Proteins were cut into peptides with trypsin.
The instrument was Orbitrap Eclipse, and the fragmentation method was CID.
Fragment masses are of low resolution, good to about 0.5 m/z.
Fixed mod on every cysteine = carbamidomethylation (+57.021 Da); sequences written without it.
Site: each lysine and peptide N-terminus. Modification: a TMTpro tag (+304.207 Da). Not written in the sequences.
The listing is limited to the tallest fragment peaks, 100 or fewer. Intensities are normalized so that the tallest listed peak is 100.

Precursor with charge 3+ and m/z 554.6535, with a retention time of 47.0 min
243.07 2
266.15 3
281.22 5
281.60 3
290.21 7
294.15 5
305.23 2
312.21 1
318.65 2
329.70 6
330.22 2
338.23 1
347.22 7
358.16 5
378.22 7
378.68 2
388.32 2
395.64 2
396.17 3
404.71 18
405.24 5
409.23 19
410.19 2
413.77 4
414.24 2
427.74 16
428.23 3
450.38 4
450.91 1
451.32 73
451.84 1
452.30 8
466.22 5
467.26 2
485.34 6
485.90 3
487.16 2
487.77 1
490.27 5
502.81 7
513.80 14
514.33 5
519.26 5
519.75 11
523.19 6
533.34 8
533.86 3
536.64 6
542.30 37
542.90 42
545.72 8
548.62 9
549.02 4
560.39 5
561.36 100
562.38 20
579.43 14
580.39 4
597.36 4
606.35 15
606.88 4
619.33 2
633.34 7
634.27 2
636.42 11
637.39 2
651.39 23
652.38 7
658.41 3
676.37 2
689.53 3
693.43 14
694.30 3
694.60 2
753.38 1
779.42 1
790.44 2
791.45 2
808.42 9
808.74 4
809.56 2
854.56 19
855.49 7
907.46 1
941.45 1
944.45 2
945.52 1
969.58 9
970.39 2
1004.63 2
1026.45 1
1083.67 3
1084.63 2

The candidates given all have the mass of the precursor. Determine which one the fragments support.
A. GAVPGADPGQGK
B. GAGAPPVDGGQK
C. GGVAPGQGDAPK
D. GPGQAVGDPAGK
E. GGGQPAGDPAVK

Final answer: B, GAGAPPVDGGQK. In terms of matched b and y ions, the counts are 9 for A, 19 for B, 5 for C, 8 for D and 2 for E.

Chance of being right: 0.99
Peak labels:
- b6++, 378.22
- y5++, 404.71
- b7++, 427.74
- y1, 451.32
- b8++, 485.34
- b3, 490.27
- y7++, 502.81
- b9++, 513.80
- b10++, 542.30
- precursor-H2O+++, 548.62
- b4, 561.36
- y2, 579.43
- y2 iso1, 580.39
- b11++ or y10-H2O++, 606.35
- y3, 636.42
- y3 iso1, 637.39
- b5, 658.41
- y4, 693.43
- y4 iso1, 694.30
- y5-H2O, 790.44
- y5, 808.42
- b7, 854.56
- b7 iso1, 855.49
- b8, 969.58
- b8 iso1, 970.39
- y7, 1004.63